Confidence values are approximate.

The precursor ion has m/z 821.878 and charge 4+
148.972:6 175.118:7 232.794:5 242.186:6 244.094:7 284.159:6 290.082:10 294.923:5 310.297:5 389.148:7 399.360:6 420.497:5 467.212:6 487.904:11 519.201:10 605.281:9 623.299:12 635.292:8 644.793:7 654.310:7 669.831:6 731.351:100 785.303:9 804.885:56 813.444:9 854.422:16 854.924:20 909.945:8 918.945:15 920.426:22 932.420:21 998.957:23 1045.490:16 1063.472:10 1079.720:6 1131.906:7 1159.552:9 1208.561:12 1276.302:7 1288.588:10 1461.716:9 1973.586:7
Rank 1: IKGTQC(cam)EDINEC(cam)EVFPGVC(cam)KN(deam)GLC(cam)VNSR (90%)
Mods: carbamidomethylation on C6, carbamidomethylation on C12, carbamidomethylation on C19, deamidation on N21 and carbamidomethylation on C24 | Monoisotopic mass: 3283.4730 Da | Explained intensity: 77% | Cleavages seen: 14 of 27 | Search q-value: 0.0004 | Protein: Fibrillin-1 (Fbn1, Q61554) | Species: Mus musculus | Order taken from the database: I1-K2, G3-D8, P16-G17, C19-K20, N21-L23, C24-S27
Marked peaks: 175.118 (y1); 635.292 (y5); 920.426 (y8); 1208.561 (y10); 654.310 (y11++); 1461.716 (y13); 731.351 (y13++); 487.904 (y13+++); 804.885 (y14++); 854.422 (y15++); 918.945 (y16++); 998.957 (y17++); 1063.472 (y18++); 242.186 (b2); 932.420 (b8); 1045.490 (b9); 1159.552 (b10); 1288.588 (b11); 644.793 (b11++); 909.945 (y16-H2O++); 244.094 (NE internal); 290.082 (C(cam)E internal); 389.148 (C(cam)EV internal); 854.924 (y15++ isotope)

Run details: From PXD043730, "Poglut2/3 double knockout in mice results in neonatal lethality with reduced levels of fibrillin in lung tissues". In terms of species, the sample is from Mus musculus. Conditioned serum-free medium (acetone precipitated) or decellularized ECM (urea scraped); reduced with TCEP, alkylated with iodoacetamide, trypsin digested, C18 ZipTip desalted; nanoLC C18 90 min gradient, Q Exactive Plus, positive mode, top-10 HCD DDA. The peptides result from digestion with trypsin. Fragmentation was carried out by HCD.